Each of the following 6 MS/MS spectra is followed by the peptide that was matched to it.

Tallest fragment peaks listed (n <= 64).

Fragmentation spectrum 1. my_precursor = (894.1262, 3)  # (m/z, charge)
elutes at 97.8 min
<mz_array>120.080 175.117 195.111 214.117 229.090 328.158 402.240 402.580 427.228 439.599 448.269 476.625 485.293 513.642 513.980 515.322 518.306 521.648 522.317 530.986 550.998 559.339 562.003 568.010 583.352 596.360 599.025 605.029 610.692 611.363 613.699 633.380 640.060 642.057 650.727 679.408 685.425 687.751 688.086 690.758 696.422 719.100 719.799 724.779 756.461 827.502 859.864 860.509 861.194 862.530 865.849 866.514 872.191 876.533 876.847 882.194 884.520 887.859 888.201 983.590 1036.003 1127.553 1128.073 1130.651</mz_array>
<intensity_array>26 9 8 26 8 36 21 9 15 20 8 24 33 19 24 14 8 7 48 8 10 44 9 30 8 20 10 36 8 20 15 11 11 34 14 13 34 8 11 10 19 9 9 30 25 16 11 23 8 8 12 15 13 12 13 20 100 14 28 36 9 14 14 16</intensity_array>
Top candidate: VNNVALGC[Carbamidomethyl]GHDNEGLFVGAAGLLGLGR
Certainty: 99%
Calculated mass: 2679.3551 Da | Precursor error: +0.6 ppm | Share of listed intensity explained: 32%
Ions assigned: 120.080 = imm F; 175.117 = y(1); 214.117 = b(2); 328.158 = b(3); 402.240 = y(4); 427.228 = b(4); 515.322 = y(5); 685.425 = y(7); 756.461 = y(8); 827.502 = y(9); 884.520 = y(10); 983.590 = y(11); 1127.553 = y(23)^2; 1130.651 = y(12)

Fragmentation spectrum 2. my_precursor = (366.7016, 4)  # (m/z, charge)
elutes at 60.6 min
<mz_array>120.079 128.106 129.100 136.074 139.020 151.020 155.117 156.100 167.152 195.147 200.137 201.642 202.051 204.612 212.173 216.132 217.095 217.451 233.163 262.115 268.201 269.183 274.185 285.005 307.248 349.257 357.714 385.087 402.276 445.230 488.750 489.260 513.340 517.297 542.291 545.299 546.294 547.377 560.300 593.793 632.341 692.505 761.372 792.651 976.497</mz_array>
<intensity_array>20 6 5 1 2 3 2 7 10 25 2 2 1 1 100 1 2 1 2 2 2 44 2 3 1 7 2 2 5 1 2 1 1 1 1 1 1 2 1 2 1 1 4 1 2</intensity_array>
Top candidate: LFNLSKEDDVRK
Certainty: 90%
Calculated mass: 1462.7780 Da | Precursor error: -0.5 ppm | Share of listed intensity explained: 17%
Ions assigned: 120.079 = imm F; 129.100 = y(1)-H2O; 201.642 = y(3)^2; 233.163 = a(2); 402.276 = y(3); 445.230 = y(7)^2; 488.750 = y(8)^2; 517.297 = y(4); 545.299 = y(9)^2; 593.793 = y(10)-NH3^2; 632.341 = y(5); 761.372 = y(6); 976.497 = y(8)

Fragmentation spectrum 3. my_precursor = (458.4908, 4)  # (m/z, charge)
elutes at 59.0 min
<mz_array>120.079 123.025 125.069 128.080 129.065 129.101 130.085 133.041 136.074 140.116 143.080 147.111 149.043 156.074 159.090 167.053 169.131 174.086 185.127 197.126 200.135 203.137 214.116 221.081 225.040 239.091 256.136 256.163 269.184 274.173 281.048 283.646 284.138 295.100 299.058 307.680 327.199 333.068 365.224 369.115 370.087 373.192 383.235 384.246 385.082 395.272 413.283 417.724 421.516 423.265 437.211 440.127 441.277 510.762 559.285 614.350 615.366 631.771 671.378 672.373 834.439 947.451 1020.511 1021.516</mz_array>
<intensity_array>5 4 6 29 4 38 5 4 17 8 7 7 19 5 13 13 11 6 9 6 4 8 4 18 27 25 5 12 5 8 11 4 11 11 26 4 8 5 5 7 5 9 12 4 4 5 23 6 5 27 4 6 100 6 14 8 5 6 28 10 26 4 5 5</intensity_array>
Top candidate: AKPVSSGSPWYGPDRVK
Certainty: 90%
Calculated mass: 1829.9424 Da | Precursor error: -4.5 ppm | Share of listed intensity explained: 26%
Ions assigned: 129.101 = y(1)-H2O; 130.085 = y(1)-NH3; 136.074 = imm Y; 147.111 = y(1); 159.090 = imm W; 200.135 = b(2); 307.680 = y(5)^2; 373.192 = y(9)^3; 417.724 = y(7)^2; 510.762 = y(8)^2; 559.285 = y(9)^2; 614.350 = y(5); 671.378 = y(6); 834.439 = y(7); 1020.511 = y(8); 1021.516 = y(8) isotope

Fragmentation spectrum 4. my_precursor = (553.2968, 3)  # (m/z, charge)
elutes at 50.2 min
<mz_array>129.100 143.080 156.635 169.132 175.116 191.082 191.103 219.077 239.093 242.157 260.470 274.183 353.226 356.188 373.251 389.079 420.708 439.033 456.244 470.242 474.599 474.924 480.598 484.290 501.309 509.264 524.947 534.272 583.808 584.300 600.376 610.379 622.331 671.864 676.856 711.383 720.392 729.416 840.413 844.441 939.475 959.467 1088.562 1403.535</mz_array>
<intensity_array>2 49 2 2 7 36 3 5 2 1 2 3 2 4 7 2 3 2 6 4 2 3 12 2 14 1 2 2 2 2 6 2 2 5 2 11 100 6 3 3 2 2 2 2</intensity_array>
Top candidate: SMPVRKDDEVQVVR
Certainty: 99%
Calculated mass: 1656.8617 Da | Precursor error: +4.1 ppm | Share of listed intensity explained: 67%
Ions assigned: 175.116 = y(1); 191.082 = a(2); 219.077 = b(2); 274.183 = y(2); 353.226 = int. PVR; 373.251 = y(3); 480.598 = y(12)^3; 501.309 = y(4); 600.376 = y(5); 622.331 = y(10)^2; 671.864 = y(11)^2; 711.383 = y(12)-H2O^2; 720.392 = y(12)^2; 729.416 = y(6); 844.441 = y(7); 959.467 = y(8)

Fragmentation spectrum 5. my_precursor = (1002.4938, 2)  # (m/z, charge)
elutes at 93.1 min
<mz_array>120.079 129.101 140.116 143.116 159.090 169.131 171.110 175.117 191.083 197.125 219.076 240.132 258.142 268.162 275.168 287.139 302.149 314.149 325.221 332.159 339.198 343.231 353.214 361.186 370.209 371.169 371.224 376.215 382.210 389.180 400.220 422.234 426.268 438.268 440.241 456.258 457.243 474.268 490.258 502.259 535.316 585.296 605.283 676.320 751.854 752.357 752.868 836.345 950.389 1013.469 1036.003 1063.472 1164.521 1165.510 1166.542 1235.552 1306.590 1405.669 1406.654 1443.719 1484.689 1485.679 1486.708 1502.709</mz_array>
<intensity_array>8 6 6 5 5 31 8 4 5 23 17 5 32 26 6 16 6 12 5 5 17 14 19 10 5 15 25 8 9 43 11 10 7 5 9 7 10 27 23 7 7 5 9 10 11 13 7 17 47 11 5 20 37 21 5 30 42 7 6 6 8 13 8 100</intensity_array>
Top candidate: MSLGLPVAATINC[Carbamidomethyl]ADNTGAK
Certainty: 99%
Calculated mass: 2002.9816 Da | Precursor error: -4.3 ppm | Share of listed intensity explained: 75%
Ions assigned: 129.101 = y(1)-H2O; 143.116 = int. LG-CO; 169.131 = int. PV-CO; 171.110 = int. LG; 191.083 = a(2); 197.125 = int. PV; 219.076 = b(2); 258.142 = y(3)-NH3; 268.162 = int. GLP; 275.168 = y(3); 314.149 = b(3)-H2O; 332.159 = b(3); 339.198 = int. PVAA; 361.186 = a(4); 371.169 = b(4)-H2O; 371.224 = int. SLGL; 376.215 = y(4); 389.180 = b(4); 474.268 = a(5); 490.258 = y(5); 502.259 = b(5); 605.283 = y(6); 676.320 = y(7); 751.854 = y(15)^2; 752.357 = y(15)^2 isotope; 836.345 = y(8); 950.389 = y(9); 1063.472 = y(10); 1164.521 = y(11); 1235.552 = y(12); 1306.590 = y(13); 1405.669 = y(14); 1484.689 = y(15)-H2O; 1485.679 = y(15)-NH3; 1502.709 = y(15)

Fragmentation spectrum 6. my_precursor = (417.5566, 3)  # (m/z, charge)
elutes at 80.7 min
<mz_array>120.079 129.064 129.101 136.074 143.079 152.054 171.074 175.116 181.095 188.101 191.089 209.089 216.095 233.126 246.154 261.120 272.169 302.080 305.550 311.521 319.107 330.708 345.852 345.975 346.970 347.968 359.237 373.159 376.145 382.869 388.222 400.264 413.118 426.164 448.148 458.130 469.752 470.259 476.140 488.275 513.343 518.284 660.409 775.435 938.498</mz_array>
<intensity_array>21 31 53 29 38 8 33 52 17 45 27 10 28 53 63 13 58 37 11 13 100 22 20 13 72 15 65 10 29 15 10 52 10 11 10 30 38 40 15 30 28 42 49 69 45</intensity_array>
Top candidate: NTPYDFLKPR
Certainty: 99%
Calculated mass: 1249.6455 Da | Precursor error: +2.0 ppm | Share of listed intensity explained: 40%
Ions assigned: 120.079 = imm F; 136.074 = imm Y; 175.116 = y(1); 188.101 = a(2); 216.095 = b(2); 272.169 = y(2); 330.708 = y(5)^2; 345.852 = y(8)^3; 376.145 = int. PYD; 388.222 = y(6)^2; 400.264 = y(3); 469.752 = y(7)^2; 513.343 = y(4); 660.409 = y(5); 775.435 = y(6); 938.498 = y(7)

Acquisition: Enzyme: trypsin. MS instrument: Orbitrap Exploris 480 | fragmentation: HCD.